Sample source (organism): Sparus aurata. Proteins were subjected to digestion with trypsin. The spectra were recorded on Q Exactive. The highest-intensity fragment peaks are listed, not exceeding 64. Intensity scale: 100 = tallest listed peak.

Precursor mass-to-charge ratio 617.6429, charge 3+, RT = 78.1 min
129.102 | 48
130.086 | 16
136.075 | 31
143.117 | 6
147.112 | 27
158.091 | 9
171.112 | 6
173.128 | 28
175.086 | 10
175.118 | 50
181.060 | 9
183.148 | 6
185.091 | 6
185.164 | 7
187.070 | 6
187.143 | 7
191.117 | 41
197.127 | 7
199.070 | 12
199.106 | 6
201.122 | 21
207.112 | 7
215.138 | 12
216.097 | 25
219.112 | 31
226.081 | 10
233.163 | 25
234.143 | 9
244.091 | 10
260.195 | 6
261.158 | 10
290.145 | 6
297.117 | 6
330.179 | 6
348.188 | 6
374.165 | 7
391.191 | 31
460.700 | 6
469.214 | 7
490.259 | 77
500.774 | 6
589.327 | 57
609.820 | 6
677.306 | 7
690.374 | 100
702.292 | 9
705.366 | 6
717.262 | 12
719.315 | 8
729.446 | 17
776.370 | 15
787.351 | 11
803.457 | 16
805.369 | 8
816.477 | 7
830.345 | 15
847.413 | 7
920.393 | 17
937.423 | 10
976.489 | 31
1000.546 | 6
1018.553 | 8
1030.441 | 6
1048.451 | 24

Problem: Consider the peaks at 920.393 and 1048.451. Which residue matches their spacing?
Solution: Delta = 128.058; match: glutamine (Q) (residue mass 128.059).

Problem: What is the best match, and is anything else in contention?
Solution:
- AFIKDDDDQLTVVTDR - 0.99

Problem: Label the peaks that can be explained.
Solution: 158.09 (y1-17); 173.13 (internal TV-28); 175.12 (y1); 187.14 (internal LT-28); 191.12 (a2); 197.13 (internal LT-18); 201.12 (internal TV); 215.14 (internal LT); 216.10 (internal DQ-28); 219.11 (b2); 233.16 (internal FI-28); 244.09 (internal DQ); 261.16 (internal FI); 290.15 (y2); 374.17 (y3-17); 391.19 (y3); 460.70 (b8^2); 490.26 (y4); 589.33 (y5); 690.37 (y6); 787.35 (b7-18); 803.46 (y7); 805.37 (b7); 920.39 (b8); 1030.44 (b9-18); 1048.45 (b9)